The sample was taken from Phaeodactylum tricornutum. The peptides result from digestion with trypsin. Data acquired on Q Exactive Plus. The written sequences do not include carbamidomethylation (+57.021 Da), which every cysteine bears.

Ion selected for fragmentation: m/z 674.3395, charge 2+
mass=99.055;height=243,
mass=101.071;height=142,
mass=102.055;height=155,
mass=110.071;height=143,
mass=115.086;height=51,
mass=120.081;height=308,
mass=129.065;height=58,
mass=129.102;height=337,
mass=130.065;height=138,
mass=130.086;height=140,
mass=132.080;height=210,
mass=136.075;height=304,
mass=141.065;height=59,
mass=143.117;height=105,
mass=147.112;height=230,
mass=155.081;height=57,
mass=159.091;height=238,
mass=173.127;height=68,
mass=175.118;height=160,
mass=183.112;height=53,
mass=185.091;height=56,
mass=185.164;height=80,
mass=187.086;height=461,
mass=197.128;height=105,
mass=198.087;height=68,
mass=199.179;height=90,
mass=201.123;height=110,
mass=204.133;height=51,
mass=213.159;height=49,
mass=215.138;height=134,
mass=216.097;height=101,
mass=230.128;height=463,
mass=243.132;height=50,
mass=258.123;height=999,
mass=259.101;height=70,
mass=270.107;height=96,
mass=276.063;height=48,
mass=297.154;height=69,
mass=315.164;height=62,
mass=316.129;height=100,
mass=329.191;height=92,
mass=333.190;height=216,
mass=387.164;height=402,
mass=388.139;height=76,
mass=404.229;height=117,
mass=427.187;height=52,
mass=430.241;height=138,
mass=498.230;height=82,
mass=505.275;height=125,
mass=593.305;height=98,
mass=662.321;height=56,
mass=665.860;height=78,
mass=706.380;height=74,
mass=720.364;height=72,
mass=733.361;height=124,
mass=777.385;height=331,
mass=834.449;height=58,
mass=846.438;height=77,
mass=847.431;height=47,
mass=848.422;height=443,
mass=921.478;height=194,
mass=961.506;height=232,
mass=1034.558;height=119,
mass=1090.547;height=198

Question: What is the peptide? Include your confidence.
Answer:
1) AWEIAGSQTAWK | 0.99

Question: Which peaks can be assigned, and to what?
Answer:
101.071  immonium Q
102.055  immonium E
129.065  internal AG
129.102  y1-H2O
130.086  y1-NH3
147.112  y1
159.091  immonium W
198.087  internal SQ-H2O
215.138  internal EI-CO
216.097  internal SQ
230.128  a2
243.132  internal EI
258.123  b2
316.129  internal WE
333.190  y2
387.164  b3
404.229  y3
505.275  y4
720.364  y6
777.385  y7
848.422  y8
961.506  y9
1090.547  y10

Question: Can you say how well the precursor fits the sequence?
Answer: The calculated m/z is 674.3382, so the error is +1.9 ppm.

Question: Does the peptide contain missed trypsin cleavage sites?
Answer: No missed cleavages.